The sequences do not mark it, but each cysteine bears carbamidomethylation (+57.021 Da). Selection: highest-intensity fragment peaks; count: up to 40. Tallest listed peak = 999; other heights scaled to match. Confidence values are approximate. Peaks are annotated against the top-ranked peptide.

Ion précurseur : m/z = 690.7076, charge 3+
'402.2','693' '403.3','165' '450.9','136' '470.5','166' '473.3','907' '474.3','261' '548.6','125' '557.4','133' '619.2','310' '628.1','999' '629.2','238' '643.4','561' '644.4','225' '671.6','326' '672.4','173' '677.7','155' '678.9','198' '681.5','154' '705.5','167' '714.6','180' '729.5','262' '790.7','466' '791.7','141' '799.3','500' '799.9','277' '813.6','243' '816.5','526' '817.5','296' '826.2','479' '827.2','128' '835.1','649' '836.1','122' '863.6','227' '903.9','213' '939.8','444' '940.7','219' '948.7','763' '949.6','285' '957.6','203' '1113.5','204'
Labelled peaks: y7++ 450.9 | y5 643.4 | y5 isotope 644.4 | y11++ 678.9 | b13-H2O++ 705.5 | b13++ 714.6 | b17++ 948.7
Leading candidate: DIVRGSSKLITEQELPER
Certainty: 85%
Also possible: anything else [15%]
Mods: none; Molecular formula: C88H152N26O31; Mass error: -5.2 ppm; Bonds covered: 4 of 17; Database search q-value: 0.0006; Protein match: Dynamin-binding protein (DNMBP, Q6XZF7); Residues: 587-604; Protein's organism: Homo sapiens; Neutral mass: 2069.101 Da; Order not fixed by the main ion series: D1-S7, K8-T11, E12-Q13, E14-E17

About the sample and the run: Proteins were proteolysed with trypsin. Instrument = LTQ Orbitrap Elite; fragmentation = CID. MS2 resolution: low (0.5 m/z tolerance).